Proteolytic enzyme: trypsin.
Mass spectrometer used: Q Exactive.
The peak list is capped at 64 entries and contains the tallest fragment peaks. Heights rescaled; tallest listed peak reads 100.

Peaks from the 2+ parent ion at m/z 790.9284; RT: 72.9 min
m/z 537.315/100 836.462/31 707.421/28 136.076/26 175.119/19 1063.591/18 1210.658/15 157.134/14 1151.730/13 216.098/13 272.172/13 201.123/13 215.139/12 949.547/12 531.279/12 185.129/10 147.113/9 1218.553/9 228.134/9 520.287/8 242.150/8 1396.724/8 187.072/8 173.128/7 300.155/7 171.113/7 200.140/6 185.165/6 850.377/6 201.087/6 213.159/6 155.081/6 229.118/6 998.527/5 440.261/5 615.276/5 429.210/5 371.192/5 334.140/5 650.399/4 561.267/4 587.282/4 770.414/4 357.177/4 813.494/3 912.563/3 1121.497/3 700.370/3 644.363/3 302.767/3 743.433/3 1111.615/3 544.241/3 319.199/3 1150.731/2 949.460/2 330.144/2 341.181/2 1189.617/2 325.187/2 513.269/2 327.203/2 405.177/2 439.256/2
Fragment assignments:
  175.119 y1
  272.172 y2
  440.261 y4
  537.315 y5
  650.399 y6
  707.421 y7
  836.462 y8
  949.547 y9
  1063.591 y10
  1210.658 y11
  1396.724 y13
  185.129 b2
  242.150 b3
  371.192 b4
  520.287 y5-NH3
  615.276 b6-NH3
  157.134 a2
  171.113 int LG
  187.072 int GE
  200.140 int NL-CO
  228.134 int NL
  300.155 int LGE
  334.140 int GEF
  357.177 int NLE
Call: ALGEFNLEGIPPAPR (confidence 0.99)
Calculated monoisotopic mass: 1579.8358 Da | Error: +4.0 ppm | Explained intensity: 61% | Backbone bonds with an ion: 12 of 14 | Neutral mass: 1579.842 Da | Residues the ladder does not order: A1-L2, P12-A13